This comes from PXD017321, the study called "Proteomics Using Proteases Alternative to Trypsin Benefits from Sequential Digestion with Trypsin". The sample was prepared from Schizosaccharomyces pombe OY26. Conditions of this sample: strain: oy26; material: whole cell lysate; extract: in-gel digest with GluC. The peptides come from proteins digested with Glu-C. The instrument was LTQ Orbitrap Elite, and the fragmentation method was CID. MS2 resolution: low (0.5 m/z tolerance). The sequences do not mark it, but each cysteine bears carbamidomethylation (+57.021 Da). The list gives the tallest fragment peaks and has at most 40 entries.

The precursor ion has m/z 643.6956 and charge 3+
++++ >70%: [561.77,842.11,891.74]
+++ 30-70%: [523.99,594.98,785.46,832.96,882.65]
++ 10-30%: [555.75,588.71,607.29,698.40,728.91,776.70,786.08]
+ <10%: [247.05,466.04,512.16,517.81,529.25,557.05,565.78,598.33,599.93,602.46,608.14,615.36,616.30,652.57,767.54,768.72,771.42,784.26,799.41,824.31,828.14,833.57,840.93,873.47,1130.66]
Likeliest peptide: LQSMAAKSLSLTPQILVE
Certainty: 0.90
Modified residues: none
Molecular formula: C85H149N21O27S
Calculated monoisotopic mass: 1928.0652 Da
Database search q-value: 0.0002
From protein: Carbamoyl phosphate synthase arginine-specific large chain, mitochondrial (arg4, O94313)
Organism: Schizosaccharomyces pombe
Observed mass: 1928.065 Da
Order taken from the database: L1-A6, K7-L9, S10-L11, P13-Q14
Marked peaks: y2 (247.05) | b9^2 (466.04) | b11^2 (565.78) | b6 (602.46) | b12-18^2 (607.29) | b12^2 (616.30) | y6 (698.40) | b14^2 (728.91) | b15^2 (785.46) | y7 (799.41) | b16-18^2 (832.96) | b16^2 (842.11) | b17-18^2 (882.65) | b17^2 (891.74) | b11 (1130.66)